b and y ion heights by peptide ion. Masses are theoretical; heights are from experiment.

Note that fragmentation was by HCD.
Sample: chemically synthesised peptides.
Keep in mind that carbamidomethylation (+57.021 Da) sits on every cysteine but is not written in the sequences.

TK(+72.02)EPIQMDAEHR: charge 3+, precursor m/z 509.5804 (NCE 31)
156.59[4] "y2++"
175.12[88] "y1"
256.63[13] "y4++"
302.17[100] "b2"
312.18[61] "y2"
314.15[24] "y5++"
385.21[5] "b6++"
431.21[81] "b3"
441.22[24] "y3"
443.70[9] "y7++"
450.73[1] "b7++"
512.26[74] "y4"
528.27[55] "b4"
548.76[28] "y9++"
613.29[1] "y10++"
627.28[88] "y5"
641.35[65] "b5"
758.33[100] "y6"
769.41[6] "b6"
886.38[51] "y7"
999.47[1] "y8"
1096.52[4] "y9"

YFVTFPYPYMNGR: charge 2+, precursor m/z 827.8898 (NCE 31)
175.12[8] "y1"
232.14[1] "y2"
311.14[50] "b2"
369.17[3] "y6++"
410.21[5] "b3"
499.23[3] "y8++"
511.26[5] "b4"
572.77[2] "y9++"
640.29[5] "y5"
658.32[2] "b5"
737.34[26] "y6"
900.40[9] "y7"
997.46[100] "y8"
1144.52[21] "y9"
1245.57[26] "y10"
1344.64[7] "y11"

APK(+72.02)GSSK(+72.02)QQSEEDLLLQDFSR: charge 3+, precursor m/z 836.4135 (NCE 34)
169.10[11] "b2"
175.12[62] "y1"
262.15[27] "y2"
369.21[22] "b3"
409.22[42] "y3"
426.23[12] "b4"
513.27[14] "b5"
524.25[34] "y4"
528.77[13] "b9++"
618.32[8] "y10++"
652.30[68] "y5"
701.33[9] "b12++"
765.39[100] "y6"
800.41[24] "b7"
878.47[63] "y7"
928.47[31] "b16++"
928.47[31] "b8"
991.56[17] "y8"
1056.53[37] "b9"
1106.58[20] "y9"
1143.56[10] "b10"
1235.63[27] "y10"
1364.67[20] "y11"
1451.70[15] "y12"
1516.68[22] "b13"

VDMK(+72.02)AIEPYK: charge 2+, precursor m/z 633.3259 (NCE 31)
147.11[40] "y1"
215.10[38] "b2"
310.18[17] "y2"
325.18[4] "y5++"
346.14[9] "b3"
407.23[100] "y3"
460.76[10] "y7++"
526.28[28] "y8++"
536.27[31] "y4"
546.26[16] "b4"
649.36[30] "y5"
720.39[59] "y6"
859.42[12] "b7"
920.51[53] "y7"
1051.55[21] "y8"
1166.58[9] "y9"

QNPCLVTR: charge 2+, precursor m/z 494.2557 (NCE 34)
175.12[9] "y1"
243.11[6] "b2"
276.17[1] "y2"
340.16[100] "b3"
500.19[13] "b4"
613.28[27] "b5"

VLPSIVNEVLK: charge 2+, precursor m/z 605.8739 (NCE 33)
147.11[20] "y1"
213.16[20] "b2"
260.20[16] "y2"
310.21[2] "b3"
359.27[6] "y3"
397.24[9] "b4"
488.31[5] "y4"
499.80[100] "y9++"
556.34[1] "y10++"
602.35[24] "y5"
701.42[51] "y6"
814.50[46] "y7"
852.48[6] "b8"
901.54[85] "y8"
998.59[71] "y9"

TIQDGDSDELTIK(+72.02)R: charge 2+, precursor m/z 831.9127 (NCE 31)
175.12[100] "y1"
215.14[74] "b2"
343.20[12] "b3"
375.24[47] "y2"
458.22[16] "b4"
488.32[36] "y3"
515.25[6] "b5"
589.37[70] "y4"
702.45[54] "y5"
717.30[10] "b7"
724.85[11] "y12++"
946.52[44] "y7"
1033.55[35] "y8"
1148.58[6] "y9"
1175.51[6] "b11"
1205.60[63] "y10"
1320.63[98] "y11"
1448.69[10] "y12"

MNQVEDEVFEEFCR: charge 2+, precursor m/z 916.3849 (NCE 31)
175.12[20] "y1"
246.09[55] "b2"
335.15[19] "y2"
374.15[100] "b3"
473.22[24] "b4"
482.22[32] "y3"
602.26[5] "b5"
611.26[28] "y4"
717.29[3] "b6"
740.30[27] "y5"
793.84[1] "y12++"
846.33[3] "b7"
887.37[82] "y6"
945.40[3] "b8"
986.44[36] "y7"
1092.47[1] "b9"
1115.48[32] "y8"
1230.51[47] "y9"
1359.55[71] "y10"
1458.62[32] "y11"
1586.68[2] "y12"
1700.72[1] "y13"

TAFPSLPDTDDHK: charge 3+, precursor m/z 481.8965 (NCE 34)
147.11[43] "y1"
173.09[54] "b2"
284.17[60] "y2"
320.16[16] "b3"
399.20[13] "y3"
414.18[28] "y7++"
514.23[14] "y4"
615.27[24] "y5"
636.30[11] "y11++"
730.30[18] "y6"
827.35[100] "y7"
1027.47[15] "y9"

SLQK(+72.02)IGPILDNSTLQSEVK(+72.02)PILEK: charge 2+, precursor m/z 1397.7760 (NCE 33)
147.11[8] "y1"
201.12[14] "b2"
276.16[6] "y2"
329.18[61] "b3"
389.24[26] "y3"
502.32[6] "y4"
529.30[82] "b4"
599.38[100] "y5"
642.38[11] "b5"
699.40[5] "b6"
799.49[32] "y6"
898.56[8] "y7"
909.54[4] "b8"
1027.60[9] "y8"
1077.09[4] "y19++"
1114.64[16] "y9"
1242.69[10] "y10"
1355.78[5] "y11"
1456.83[6] "y12"
1543.86[5] "y13"
1657.90[5] "y14"
1772.93[8] "y15"
1886.01[5] "y16"

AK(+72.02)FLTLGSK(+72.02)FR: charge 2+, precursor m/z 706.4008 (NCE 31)
175.12[27] "y1"
272.16[100] "b2"
317.18[5] "b5++"
322.19[2] "y2"
419.23[39] "b3"
522.30[5] "y3"
532.31[11] "b4"
609.34[15] "y4"
633.36[18] "b5"
666.36[44] "y5"
746.44[3] "b6"
779.44[21] "y6"
803.47[3] "b7"
880.49[44] "y7"
890.50[1] "b8"
993.57[34] "y8"
1140.64[57] "y9"

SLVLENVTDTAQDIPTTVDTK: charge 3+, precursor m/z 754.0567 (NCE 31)
147.11[8] "y1"
201.12[18] "b2"
248.16[5] "y2"
300.19[14] "b3"
363.19[6] "y3"
381.21[4] "y7++"
413.28[2] "b4"
437.75[1] "y8++"
462.26[3] "y4"
495.26[1] "y9++"
542.32[3] "b5"
563.30[3] "y5"
594.81[1] "y11++"
656.36[2] "b6"
664.35[2] "y6"
753.37[100] "y14++"
755.43[7] "b7"
761.40[33] "y7"
802.90[1] "y15++"
856.48[2] "b8"
874.49[4] "y8"
924.45[1] "y17++"
971.50[1] "b9"
989.51[6] "y9"
1072.55[1] "b10"
1117.57[2] "y10"
1143.59[1] "b11"
1188.61[1] "y11"
1386.67[1] "b13"
1499.76[1] "b14"
1718.84[1] "y16"